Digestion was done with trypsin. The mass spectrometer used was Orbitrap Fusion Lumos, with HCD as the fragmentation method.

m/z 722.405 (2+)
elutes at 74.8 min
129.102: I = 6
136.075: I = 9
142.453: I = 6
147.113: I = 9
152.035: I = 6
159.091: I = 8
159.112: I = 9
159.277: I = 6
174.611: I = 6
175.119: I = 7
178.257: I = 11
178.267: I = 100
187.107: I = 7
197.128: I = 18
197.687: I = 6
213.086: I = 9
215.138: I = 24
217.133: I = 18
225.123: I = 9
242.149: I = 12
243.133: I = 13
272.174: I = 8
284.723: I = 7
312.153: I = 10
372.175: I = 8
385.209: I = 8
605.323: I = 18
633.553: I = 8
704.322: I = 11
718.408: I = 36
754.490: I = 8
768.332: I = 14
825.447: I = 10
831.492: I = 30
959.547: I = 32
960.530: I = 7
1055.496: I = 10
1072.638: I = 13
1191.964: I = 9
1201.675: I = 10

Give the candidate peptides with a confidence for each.
ELELQILTESIR, probability 99%

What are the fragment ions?
- 175.119: y1
- 215.138: a2
- 225.123: b2-H2O
- 243.133: b2
- 372.175: b3
- 605.323: y5
- 718.408: y6
- 831.492: y7
- 959.547: y8
- 1072.638: y9
- 1201.675: y10

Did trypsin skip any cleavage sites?
No missed cleavages.

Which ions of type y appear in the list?
y1, y5, y6, y7, y8, y9 and y10.

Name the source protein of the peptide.
Rho guanine nucleotide exchange factor 7 (ARHGEF7, A0A2I3LIR2, Papio anubis), residues 435 to 446.

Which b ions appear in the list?
b2 and b3.